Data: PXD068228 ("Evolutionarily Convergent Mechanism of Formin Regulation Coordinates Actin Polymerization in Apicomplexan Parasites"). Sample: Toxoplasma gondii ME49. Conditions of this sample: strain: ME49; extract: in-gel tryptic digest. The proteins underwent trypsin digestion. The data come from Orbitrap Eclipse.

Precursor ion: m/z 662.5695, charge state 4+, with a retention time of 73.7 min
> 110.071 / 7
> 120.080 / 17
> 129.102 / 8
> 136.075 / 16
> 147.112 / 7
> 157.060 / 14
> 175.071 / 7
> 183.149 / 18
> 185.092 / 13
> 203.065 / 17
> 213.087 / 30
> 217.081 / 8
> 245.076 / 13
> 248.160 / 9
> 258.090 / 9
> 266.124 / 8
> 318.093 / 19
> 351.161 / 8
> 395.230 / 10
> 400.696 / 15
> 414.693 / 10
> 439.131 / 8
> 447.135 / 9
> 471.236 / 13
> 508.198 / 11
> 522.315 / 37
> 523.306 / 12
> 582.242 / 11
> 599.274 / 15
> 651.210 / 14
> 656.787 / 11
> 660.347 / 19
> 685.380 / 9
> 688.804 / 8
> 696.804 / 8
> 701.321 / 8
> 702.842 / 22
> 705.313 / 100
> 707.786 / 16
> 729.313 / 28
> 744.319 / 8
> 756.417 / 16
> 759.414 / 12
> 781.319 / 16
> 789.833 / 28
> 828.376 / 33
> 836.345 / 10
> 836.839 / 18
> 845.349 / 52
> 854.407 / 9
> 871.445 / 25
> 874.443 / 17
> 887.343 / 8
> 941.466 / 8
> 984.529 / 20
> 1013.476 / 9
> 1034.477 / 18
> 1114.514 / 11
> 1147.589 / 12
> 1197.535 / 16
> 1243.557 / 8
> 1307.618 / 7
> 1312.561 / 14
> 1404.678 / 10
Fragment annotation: 522.315 (y4) | 685.380 (y5) | 756.417 (y6) | 871.445 (y7) | 984.529 (y8) | 1147.589 (y9) | 1307.618 (y10) | 1404.678 (y11) | 702.842 (y11^2) | 582.242 (b5) | 729.313 (b6) | 828.376 (b7) | 414.693 (b7^2) | 941.466 (b8) | 471.236 (b8^2) | 701.321 (a6) | 110.071 (immonium H) | 120.080 (immonium F) | 136.075 (immonium Y)
Best hit: SHHYGFVLAGSSPC[Carbamidomethyl]YLDAYPLHR (very strong, 99%)
Modifications: carbamidomethylation on C14
Molecular formula: C121H171N33O33S
Theoretical neutral mass: 2646.2438 Da
Mass error: +1.9 ppm
Cleavages seen: 12 of 22
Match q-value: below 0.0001
Protein: Arginine decarboxylase (TGME49_280700, A0A125YK43)
Observed mass: 2646.249 Da
Likely interfering peptide: SDDEETDEKHLDFQPLPDYC[Carbamidomethyl]DVHQFTK (5+), giving 147.112 (y1) | 203.065 (b2) | 248.160 (y2) | 318.093 (b3) | 395.230 (y3) | 447.135 (b4) | 660.347 (y5) | 759.414 (y6) | 874.443 (y7) | 1034.477 (y8) | 1197.535 (y9) | 1312.561 (y10)